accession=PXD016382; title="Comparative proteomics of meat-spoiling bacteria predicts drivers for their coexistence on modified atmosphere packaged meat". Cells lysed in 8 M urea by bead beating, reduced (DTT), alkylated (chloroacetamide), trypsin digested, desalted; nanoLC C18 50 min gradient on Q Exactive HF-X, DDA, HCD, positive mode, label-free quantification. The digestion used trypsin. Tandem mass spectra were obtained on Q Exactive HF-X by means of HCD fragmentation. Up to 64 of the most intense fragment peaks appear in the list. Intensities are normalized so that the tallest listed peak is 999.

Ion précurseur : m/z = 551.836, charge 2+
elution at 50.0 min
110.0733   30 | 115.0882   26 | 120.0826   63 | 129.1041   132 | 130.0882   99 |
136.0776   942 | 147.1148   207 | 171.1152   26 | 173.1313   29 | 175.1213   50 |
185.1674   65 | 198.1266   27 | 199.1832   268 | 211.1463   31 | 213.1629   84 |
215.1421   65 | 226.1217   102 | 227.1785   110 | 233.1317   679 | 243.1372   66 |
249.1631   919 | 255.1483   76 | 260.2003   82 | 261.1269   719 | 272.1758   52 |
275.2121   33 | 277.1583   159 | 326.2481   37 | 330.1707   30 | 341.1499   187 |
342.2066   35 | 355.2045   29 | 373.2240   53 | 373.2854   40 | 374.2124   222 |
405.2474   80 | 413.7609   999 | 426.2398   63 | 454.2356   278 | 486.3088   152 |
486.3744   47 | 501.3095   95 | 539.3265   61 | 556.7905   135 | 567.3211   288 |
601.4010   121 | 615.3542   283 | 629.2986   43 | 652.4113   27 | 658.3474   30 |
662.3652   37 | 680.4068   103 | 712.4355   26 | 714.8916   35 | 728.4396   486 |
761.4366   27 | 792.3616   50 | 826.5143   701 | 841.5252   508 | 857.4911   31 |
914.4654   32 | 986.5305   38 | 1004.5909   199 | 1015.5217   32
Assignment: YLPQDIIIK
Conf.: confident
Close rivals: none
Modifications: none
Chemical formula: C53H87N11O14
Calculated monoisotopic mass: 1101.6434 Da
Share of listed intensity explained: 58%
Cleavages seen: 7 of 8
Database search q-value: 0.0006
From protein: tRNA pseudouridine synthase A (truA, A0A4R9CI54)
Residues: 83-91
Annotation: 129.1041 y1-H2O | 130.0882 y1-NH3 | 136.0776 imm Y | 147.1148 y1 | 198.1266 int. PQ-CO | 199.1832 int. II-CO | 211.1463 int. LP | 226.1217 int. PQ | 227.1785 int. II | 249.1631 a2 | 260.2003 y2 | 277.1583 b2 | 341.1499 int. PQD | 342.2066 int. DII | 373.2854 y3 | 374.2124 b3 | 405.2474 y7-NH3 2+ | 413.7609 y7 2+ | 454.2356 int. LPQD | 486.3744 y4 | 567.3211 int. PQDII | 601.4010 y5 | 680.4068 int. PQDIII | 712.4355 y6-NH3 | 826.5143 y7